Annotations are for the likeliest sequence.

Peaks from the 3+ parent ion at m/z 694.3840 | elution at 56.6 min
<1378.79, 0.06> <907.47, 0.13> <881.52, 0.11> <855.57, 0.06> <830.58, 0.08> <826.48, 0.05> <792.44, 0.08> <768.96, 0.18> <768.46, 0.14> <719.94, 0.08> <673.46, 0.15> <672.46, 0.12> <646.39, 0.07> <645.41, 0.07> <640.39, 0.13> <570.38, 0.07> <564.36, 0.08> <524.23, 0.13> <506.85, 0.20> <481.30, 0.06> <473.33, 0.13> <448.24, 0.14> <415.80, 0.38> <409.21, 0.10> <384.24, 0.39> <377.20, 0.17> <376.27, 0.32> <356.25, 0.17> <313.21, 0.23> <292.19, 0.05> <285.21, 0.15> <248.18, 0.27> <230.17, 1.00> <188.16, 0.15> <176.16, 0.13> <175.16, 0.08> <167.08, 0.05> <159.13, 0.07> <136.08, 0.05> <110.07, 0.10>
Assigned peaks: 230.17 (intact tag), 384.24 (b(2)-CH4SO), 415.80 (y(3) 2+), 376.27 (y(1)), 506.85 (y(5)-H3PO4 2+), 768.96 (y(10)-H3PO4 2+ iso1), 377.20 (b(1)), 768.46 (y(10)-H3PO4 2+), 448.24 (b(2)), 524.23 (int. PPVDD), 907.47 (b(7)-CH4SO), 409.21 (int. PPVD), 830.58 (y(3)), 792.44 (b(6)-CH4SO), 719.94 (y(9)-H3PO4 2+), 564.36 (y(6)-H3PO4 2+), 481.30 (b(3)-CH4SO)
Possible identities:
1) (+229.16)-M(+15.99)APPVDDLS(+79.97)PK(+229.16)K(+229.16): secure
Modified residues: a TMT 6/10/11-plex tag on the N-terminus, oxidation on M1, phosphorylation on S9, a TMT 6/10/11-plex tag on K11 and a TMT 6/10/11-plex tag on K12 | Chemical formula: C81[13C]12H157N17[15N]3O28PS | Monoisotopic mass: 2080.1248 Da | Share of listed intensity explained: 59% | Backbone bonds with an ion: 4 of 11 | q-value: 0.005 | From protein: PHD finger protein 3 (PHF3, Q92576) | Protein positions: 1125-1136 | Stretches of unproven order: P3-S9, P10-K11

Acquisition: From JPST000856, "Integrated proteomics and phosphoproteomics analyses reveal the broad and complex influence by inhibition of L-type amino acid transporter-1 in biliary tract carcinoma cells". The sample comes from Homo sapiens. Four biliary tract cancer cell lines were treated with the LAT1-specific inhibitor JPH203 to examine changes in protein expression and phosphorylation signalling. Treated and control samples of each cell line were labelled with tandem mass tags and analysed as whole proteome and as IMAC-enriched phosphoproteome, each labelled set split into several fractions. Protease for the digest: trypsin. Acquisition was done on Q Exactive.